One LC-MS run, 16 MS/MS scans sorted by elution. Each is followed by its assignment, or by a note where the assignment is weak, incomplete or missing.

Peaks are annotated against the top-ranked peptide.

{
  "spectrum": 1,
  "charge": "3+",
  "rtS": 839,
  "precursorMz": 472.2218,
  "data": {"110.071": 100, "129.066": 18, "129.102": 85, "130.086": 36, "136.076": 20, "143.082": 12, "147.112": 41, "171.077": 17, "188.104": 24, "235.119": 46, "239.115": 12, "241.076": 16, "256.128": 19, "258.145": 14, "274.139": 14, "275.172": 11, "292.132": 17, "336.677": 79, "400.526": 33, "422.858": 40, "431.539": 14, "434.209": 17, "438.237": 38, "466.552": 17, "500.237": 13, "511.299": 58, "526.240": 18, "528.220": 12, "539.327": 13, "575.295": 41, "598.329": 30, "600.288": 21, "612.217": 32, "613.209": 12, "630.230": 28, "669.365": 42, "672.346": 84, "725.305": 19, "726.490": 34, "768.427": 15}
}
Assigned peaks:
mz,ion
147.112,y1 +K
275.172,y2 +Q
438.237,y3 +Y
575.295,y4 +H
672.346,y5 +P
336.677,y5++
600.288,y10++
400.526,y10+++
434.209,y11+++ +T
630.230,b6
129.102,y1-H2O
130.086,y1-NH3
258.145,y2-NH3
612.217,b6-H2O
613.209,b6-NH3
725.305,b7-H2O
188.104,a2
466.552,precursor-NH3+++
235.119,int(PH)
239.115,int(TH)
241.076,int(HC)
292.132,int(YQ)
526.240,int(PHYQ)
110.071,immonium H
136.076,immonium Y
Candidate: NTHCSSLPHYQK
P(correct): 99%
Close rivals: nothing close

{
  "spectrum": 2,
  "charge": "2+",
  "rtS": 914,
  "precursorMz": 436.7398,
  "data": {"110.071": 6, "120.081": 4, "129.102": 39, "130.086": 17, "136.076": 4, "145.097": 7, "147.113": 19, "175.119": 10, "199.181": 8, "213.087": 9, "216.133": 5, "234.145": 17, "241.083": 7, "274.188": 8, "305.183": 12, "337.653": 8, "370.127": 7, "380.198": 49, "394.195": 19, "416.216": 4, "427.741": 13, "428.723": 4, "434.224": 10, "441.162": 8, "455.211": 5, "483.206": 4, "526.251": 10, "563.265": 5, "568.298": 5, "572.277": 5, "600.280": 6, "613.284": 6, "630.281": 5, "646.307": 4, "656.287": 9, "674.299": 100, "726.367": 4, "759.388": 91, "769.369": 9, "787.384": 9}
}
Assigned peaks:
mz,ion
147.113,y1 +K
234.145,y2 +S
305.183,y3 +A
434.224,y4 +E
563.265,y5 +E
646.307,y6 +T[Dehydrated]
759.388,y7 +I
380.198,y7++
568.298,b5
726.367,b7 +AS
129.102,y1-H2O
130.086,y1-NH3
216.133,y2-H2O
416.216,y4-H2O
199.181,a2
213.087,int(T[Dehydrated]E)
455.211,int(IT[Dehydrated]EE)
Candidate: LIT[Dehydrated]EEASK
P(correct): 85%
Close rivals: nothing close

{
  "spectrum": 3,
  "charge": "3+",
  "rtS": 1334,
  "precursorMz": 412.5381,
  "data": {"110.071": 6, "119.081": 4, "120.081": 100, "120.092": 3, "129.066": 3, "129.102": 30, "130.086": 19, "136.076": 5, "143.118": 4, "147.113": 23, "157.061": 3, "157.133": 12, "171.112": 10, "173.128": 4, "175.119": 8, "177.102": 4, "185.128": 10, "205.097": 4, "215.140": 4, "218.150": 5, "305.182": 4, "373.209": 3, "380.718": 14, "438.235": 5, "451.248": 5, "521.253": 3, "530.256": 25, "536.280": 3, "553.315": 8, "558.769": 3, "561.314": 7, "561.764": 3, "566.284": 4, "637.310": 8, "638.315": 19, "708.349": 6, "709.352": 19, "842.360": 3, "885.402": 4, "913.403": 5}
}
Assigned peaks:
mz,ion
147.113,y1 +K
218.150,y2 +A
305.182,y3 +S
380.718,y7++
438.235,y8++ +D
205.097,b2 +GF
129.102,y1-H2O
130.086,y1-NH3
177.102,a2
129.066,int(S[Dehydrated]S-CO)
157.061,int(S[Dehydrated]S)
120.081,immonium F
Candidate: GFS[Dehydrated]SDARDLSAK
P(correct): 45%
Close rivals: GFSS[Dehydrated]DARDLSAK - 45%
The peaks do not settle the modification site.

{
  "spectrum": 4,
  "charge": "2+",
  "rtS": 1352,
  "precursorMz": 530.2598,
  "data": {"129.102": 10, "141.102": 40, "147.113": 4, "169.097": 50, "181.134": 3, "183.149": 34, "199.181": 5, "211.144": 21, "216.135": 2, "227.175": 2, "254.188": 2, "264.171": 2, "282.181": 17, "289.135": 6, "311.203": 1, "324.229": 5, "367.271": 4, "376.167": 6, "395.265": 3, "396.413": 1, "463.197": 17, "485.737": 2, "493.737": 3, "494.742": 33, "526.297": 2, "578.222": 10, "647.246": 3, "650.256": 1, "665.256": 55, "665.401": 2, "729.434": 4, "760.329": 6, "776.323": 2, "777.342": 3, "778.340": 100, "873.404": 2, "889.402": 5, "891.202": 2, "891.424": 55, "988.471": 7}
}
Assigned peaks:
mz,ion
147.113,y1 +K
376.167,y3 +S[Dehydrated]C[Carbamidomethyl]
463.197,y4 +S
578.222,y5 +D
665.256,y6 +S
778.340,y7 +L
891.424,y8 +I
988.471,y9 +P
494.742,y9++
169.097,b2 +AP
282.181,b3 +I
395.265,b4 +L
129.102,y1-H2O
289.135,y2-H2O
647.246,y6-H2O
760.329,y7-H2O
485.737,y9-H2O++
264.171,b3-H2O
141.102,a2
254.188,a3
367.271,a4
183.149,int(PI-CO)
199.181,int(IL-CO)
211.144,int(PI)
227.175,int(IL)
324.229,int(PIL)
Candidate: APILSDSS[Dehydrated]C[Carbamidomethyl]K
P(correct): 80%
Close rivals: APILSDS[Dehydrated]SC[Carbamidomethyl]K - 5%
The peaks do not settle the modification site.

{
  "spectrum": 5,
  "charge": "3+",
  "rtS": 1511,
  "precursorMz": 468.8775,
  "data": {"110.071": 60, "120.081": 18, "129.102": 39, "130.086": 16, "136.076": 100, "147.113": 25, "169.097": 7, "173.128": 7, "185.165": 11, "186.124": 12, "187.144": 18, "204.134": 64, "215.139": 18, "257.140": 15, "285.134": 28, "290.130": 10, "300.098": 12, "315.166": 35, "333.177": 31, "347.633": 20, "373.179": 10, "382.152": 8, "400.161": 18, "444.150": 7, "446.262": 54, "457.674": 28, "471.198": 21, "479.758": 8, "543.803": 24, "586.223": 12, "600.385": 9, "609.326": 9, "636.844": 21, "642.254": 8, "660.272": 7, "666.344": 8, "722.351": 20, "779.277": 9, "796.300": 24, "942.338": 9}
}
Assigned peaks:
mz,ion
147.113,y1 +K
204.134,y2 +G
333.177,y3 +E
446.262,y4 +I
609.326,y5 +Y
666.344,y6 +G
285.134,b2 +HF
400.161,b3 +D
471.198,b4 +A
796.300,b8
129.102,y1-H2O
130.086,y1-NH3
186.124,y2-H2O
315.166,y3-H2O
382.152,b3-H2O
779.277,b8-NH3
942.338,b9-NH3
257.140,a2
110.071,immonium H
120.081,immonium F
136.076,immonium Y
Candidate: HFDAD[Dehydrated]GNGYIEGK
P(correct): 45%
Close rivals: nothing close

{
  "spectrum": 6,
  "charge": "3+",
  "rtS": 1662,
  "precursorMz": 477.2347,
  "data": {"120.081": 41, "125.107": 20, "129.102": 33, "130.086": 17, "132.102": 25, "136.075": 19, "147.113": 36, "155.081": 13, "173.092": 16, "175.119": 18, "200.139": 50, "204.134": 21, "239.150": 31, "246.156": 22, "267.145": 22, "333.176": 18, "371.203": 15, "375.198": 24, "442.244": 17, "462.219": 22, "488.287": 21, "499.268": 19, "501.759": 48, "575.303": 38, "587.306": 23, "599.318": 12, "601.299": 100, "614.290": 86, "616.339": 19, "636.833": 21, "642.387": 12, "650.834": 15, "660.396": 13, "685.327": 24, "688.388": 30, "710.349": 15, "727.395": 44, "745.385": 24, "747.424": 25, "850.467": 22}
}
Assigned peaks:
mz,ion
175.119,y1 +R
246.156,y2 +A
375.198,y3 +E
488.287,y4 +L
616.339,y5 +Q
745.385,y6 +E
650.834,y12++
685.327,b7
599.318,y5-NH3
173.092,a2
Candidate: EAT[Dehydrated]SQSVEQLEAR
P(correct): 35%
Close rivals: EATS[Dehydrated]QSVEQLEAR - 20%; EATSQS[Dehydrated]VEQLEAR - 20%; E[Dehydrated]ATSQSVEQLEAR - 10%
The peaks do not settle the modification site.

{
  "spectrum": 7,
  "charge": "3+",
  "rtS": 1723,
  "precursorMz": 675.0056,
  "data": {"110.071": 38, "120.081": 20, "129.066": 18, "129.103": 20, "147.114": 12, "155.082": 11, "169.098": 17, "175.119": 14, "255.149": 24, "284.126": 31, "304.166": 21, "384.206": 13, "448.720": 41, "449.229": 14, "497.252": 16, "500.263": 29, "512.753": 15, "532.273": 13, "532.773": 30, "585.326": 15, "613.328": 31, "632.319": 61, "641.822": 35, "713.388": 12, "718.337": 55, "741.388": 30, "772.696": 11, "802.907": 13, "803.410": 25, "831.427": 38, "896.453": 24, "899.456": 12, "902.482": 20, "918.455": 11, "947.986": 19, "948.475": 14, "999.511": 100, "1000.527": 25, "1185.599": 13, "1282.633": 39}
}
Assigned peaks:
mz,ion
175.119,y1 +R
304.166,y2 +E
532.273,y4 +VE
718.337,y6 +GE
831.427,y7 +L
999.511,y9 +PA
500.263,y9++
1185.599,y11 +GE
1282.633,y12 +P
641.822,y12++
899.456,y17++
947.986,y18++ +P
632.319,y18+++
129.066,b2 +GA
741.388,b8
512.753,b11++ +PGE
713.388,a8
155.082,int(PG)
169.098,int(AP)
284.126,int(PGE)
613.328,int(PGHALH)
110.071,immonium H
Candidate: GAPGHALHPGEPALGEVEER
P(correct): 90%
Close rivals: nothing close

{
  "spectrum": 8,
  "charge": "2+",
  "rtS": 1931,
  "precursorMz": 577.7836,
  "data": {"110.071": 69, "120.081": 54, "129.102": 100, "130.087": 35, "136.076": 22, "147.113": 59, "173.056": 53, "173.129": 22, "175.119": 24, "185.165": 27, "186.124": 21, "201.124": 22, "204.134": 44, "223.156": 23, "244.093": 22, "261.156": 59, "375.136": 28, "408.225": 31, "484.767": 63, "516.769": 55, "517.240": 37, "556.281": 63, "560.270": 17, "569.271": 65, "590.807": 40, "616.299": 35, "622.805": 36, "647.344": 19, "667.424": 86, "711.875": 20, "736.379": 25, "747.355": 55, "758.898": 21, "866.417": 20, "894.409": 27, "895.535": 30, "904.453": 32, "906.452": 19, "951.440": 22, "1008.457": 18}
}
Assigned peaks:
mz,ion
147.113,y1 +K
204.134,y2 +G
261.156,y3 +G
408.225,y4 +F
517.240,b4
616.299,b5 +V
747.355,b6 +M
894.409,b7 +F
951.440,b8 +G
1008.457,b9 +G
129.102,y1-H2O
130.087,y1-NH3
186.124,y2-H2O
866.417,a7
569.271,precursor-NH3++
120.081,immonium F
Candidate: [Carbamyl]-RTTDVMFGGK
P(correct): 75%
Close rivals: nothing close

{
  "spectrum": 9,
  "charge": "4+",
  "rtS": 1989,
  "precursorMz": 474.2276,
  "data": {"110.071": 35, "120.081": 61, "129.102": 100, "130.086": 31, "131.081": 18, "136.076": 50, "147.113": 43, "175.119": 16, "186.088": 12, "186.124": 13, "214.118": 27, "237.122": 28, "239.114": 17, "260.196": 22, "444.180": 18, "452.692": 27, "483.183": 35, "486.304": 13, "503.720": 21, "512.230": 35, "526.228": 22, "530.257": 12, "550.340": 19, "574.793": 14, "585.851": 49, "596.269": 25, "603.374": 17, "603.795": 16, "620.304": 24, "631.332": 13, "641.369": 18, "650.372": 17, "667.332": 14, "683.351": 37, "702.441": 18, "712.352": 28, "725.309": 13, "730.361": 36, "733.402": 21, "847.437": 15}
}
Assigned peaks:
mz,ion
147.113,y1 +K
260.196,y2 +L
730.361,y6
452.692,b8++
526.228,b9++ +F
129.102,y1-H2O
130.086,y1-NH3
712.352,y6-H2O
444.180,b8-NH3++
110.071,immonium H
120.081,immonium F
136.076,immonium Y
Candidate: KYDTDHSGFIET[Dehydrated]EELK
P(correct): 20%
Close rivals: KYDTDHSGFIETEE[Dehydrated]LK - 5%; KYDTDHSGFIETE[Dehydrated]ELK - 5%; KYDTDHSGFIE[Dehydrated]TEELK - 5%
The peaks do not settle the modification site.

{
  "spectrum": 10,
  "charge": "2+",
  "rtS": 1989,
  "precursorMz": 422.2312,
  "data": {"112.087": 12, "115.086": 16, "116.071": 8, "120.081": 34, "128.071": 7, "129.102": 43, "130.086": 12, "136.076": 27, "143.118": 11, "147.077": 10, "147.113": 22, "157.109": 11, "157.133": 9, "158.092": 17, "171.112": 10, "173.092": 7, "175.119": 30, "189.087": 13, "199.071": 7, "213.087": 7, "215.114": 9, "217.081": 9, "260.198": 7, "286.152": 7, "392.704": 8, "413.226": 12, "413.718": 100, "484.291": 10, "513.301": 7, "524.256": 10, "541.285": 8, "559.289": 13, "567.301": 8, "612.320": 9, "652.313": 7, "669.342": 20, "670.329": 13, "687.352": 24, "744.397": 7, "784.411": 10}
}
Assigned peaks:
mz,ion
175.119,y1 +R
559.289,y5
687.352,y6 +Q
413.226,b3 +RQQ
541.285,b4 +Q
612.320,b5 +A
669.342,b6 +G
157.109,y1-H2O
158.092,y1-NH3
215.114,y2-NH3
286.152,y3-NH3
670.329,y6-NH3
524.256,b4-NH3
652.313,b6-NH3
413.718,precursor-NH3++
112.087,immonium R-NH3
Candidate: RQQQAGR
P(correct): 99%
Close rivals: nothing close

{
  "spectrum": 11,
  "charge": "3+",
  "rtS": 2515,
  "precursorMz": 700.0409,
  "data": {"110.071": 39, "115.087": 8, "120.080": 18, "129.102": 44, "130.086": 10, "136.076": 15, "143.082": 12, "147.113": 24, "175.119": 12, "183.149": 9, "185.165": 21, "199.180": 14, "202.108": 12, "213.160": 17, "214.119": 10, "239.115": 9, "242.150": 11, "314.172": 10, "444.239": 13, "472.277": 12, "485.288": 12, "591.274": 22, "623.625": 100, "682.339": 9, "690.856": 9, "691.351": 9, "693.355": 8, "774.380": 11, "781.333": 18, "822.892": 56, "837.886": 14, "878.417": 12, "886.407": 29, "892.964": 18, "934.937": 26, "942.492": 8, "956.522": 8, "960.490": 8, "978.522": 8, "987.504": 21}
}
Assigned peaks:
mz,ion
147.113,y1 +K
892.964,y16++
942.492,y17++ +V
143.082,b2 +AA
214.119,b3 +A
129.102,y1-H2O
130.086,y1-NH3
115.087,a2
242.150,int(AAV)
110.071,immonium H
120.080,immonium F
Candidate: AAAVDFTARNDITPLHVASK as its M+1 isotope
P(correct): 60%
Close rivals: nothing close

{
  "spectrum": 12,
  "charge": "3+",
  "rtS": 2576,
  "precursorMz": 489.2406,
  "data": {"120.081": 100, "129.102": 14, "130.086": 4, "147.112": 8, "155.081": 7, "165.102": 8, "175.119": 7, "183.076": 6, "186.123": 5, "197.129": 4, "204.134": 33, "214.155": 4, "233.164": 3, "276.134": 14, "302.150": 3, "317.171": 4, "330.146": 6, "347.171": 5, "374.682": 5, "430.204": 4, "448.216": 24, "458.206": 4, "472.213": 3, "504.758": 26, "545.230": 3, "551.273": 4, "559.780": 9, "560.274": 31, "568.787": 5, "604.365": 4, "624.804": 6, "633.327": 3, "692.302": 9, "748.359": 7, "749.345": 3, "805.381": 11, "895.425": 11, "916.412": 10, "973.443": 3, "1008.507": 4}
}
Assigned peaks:
mz,ion
147.112,y1 +K
204.134,y2 +G
633.327,y6
317.171,y6++
748.359,y7 +D
374.682,y7++
895.425,y8 +F
448.216,y8++
1008.507,y9 +L
504.758,y9++
568.787,y10++ +Q
183.076,b2 +[Glu->pyro-Glu]-EA
330.146,b3 +F
458.206,b4 +Q
129.102,y1-H2O
130.086,y1-NH3
186.123,y2-H2O
559.780,y10-H2O++
560.274,y10-NH3++
155.081,a2
302.150,a3
430.204,a4
276.134,int(FQ)
347.171,int(AFQ)
120.081,immonium F
Candidate: [Glu->pyro-Glu]-EAFQLFDRTGDGK
P(correct): 70%
Close rivals: nothing close

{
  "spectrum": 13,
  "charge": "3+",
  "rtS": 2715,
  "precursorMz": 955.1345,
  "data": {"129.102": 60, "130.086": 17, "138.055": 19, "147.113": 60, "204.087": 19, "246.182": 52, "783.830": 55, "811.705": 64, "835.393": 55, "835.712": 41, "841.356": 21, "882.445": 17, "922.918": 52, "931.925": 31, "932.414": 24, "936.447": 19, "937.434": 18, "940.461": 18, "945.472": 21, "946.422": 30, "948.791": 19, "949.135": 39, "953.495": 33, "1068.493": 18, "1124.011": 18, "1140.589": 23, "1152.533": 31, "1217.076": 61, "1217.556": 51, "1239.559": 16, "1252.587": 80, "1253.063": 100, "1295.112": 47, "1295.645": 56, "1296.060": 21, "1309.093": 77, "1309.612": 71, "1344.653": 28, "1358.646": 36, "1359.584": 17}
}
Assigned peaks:
mz,ion
147.113,y1 +K
246.182,y2 +V
1140.589,y21++
931.925,b16++
1124.011,b20++
1152.533,b21++ +G
1217.076,b22++ +E
1252.587,b23++ +A
1309.093,b24++ +I
1358.646,b25++ +V
129.102,y1-H2O
130.086,y1-NH3
922.918,b16-H2O++
948.791,precursor-H2O+++
949.135,precursor-NH3+++
Candidate: GC[Carbamidomethyl]IHDNRTGNDRVGYFPSSLGEAIVK as its M+1 isotope
P(correct): 90%
Close rivals: nothing close

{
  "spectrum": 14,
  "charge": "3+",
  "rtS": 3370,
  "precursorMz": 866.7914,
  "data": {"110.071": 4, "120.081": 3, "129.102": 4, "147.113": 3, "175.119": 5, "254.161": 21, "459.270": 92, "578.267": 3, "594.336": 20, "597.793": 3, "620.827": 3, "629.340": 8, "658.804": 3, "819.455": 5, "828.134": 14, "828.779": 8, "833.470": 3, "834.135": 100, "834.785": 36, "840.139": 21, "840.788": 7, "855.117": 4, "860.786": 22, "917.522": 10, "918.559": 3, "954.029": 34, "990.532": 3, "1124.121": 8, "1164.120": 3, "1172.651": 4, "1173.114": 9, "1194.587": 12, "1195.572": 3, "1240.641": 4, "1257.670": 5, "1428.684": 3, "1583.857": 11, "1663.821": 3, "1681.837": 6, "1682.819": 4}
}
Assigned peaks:
mz,ion
175.119,y1 +R
459.270,y8++
1257.670,y11 +PQD
629.340,y11++
954.029,y17++
1173.114,y21++
254.161,b2 +RP
1240.641,b11
620.827,b11++
1681.837,b15
1124.121,y21-H3PO4++
1172.651,y22-H3PO4++
594.336,b6-H3PO4
819.455,b8-H3PO4
1583.857,b15-H3PO4
1663.821,b15-H2O
834.135,precursor-H3PO4+++
860.786,precursor-H2O+++
120.081,immonium F
Candidate: RPGTLS[Phospho]PQPLLTPQDPAALSFRR
P(correct): 80%
Close rivals: RPGT[Phospho]LSPQPLLTPQDPAALSFRR - 5%
The peaks do not settle the modification site.

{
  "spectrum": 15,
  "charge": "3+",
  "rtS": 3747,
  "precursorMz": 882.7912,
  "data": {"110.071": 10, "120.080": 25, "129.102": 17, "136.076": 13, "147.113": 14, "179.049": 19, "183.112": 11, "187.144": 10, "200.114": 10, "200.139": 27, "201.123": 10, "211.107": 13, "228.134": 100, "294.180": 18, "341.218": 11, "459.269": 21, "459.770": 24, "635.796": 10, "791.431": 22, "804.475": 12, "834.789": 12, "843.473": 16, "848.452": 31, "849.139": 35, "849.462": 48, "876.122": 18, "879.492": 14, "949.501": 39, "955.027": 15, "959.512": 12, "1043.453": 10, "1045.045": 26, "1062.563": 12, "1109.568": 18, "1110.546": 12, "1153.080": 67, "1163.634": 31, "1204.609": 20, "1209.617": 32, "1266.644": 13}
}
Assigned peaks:
mz,ion
147.113,y1 +K
294.180,y2 +F
791.431,y7
848.452,y8 +G
949.501,y9 +T
1163.634,y11 +TI
879.492,y16++
959.512,y17++ +C[Carbamidomethyl]
1045.045,y19++ +GN
1109.568,y20++ +E
1153.080,y21++ +S
1209.617,y22++ +I
1266.644,y23++ +N
228.134,b2 +IN
341.218,b3 +I
635.796,b11++
129.102,y1-H2O
211.107,b2-NH3
200.139,a2
183.112,int(IS-H2O)
201.123,int(IS)
120.080,immonium F
849.462,y8 13C
Candidate: INISEGNC[Carbamidomethyl]PERIVTITGPTDAIFK as its M+1 isotope
P(correct): 99%
Close rivals: nothing close

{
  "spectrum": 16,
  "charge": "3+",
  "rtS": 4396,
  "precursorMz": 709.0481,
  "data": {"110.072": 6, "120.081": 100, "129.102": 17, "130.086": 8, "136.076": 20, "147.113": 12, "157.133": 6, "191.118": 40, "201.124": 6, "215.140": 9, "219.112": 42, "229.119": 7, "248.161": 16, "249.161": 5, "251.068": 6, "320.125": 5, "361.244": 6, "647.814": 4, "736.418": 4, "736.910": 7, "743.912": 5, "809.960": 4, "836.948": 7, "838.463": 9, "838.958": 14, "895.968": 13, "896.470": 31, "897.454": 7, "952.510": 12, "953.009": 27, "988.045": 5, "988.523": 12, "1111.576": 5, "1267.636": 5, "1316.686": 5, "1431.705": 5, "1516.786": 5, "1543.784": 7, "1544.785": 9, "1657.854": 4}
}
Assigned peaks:
mz,ion
147.113,y1 +K
248.161,y2 +T
361.244,y3 +I
736.418,y12++
809.960,y13++ +F
838.463,y14++ +G
895.968,y15++ +D
952.510,y16++ +L
988.045,y17++ +A
219.112,b2 +FA
988.523,b17++
129.102,y1-H2O
130.086,y1-NH3
191.118,a2
201.124,int(LD-CO)
215.140,int(TI)
229.119,int(LD)
320.125,int(DGF)
120.081,immonium F
136.076,immonium Y
838.958,y14++ 13C
896.470,y15++ 13C
953.009,y16++ 13C
Candidate: FALDGFFSTIRTELYITK as its M+3 isotope
P(correct): 99%
Close rivals: nothing close

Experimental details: Organisms in this study: Homo sapiens and Mus musculus. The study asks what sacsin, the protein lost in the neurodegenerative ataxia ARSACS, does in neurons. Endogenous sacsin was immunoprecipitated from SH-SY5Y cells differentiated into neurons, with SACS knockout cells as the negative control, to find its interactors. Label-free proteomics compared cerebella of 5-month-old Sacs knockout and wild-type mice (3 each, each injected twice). Cleavage enzyme: trypsin. Fragmented by HCD.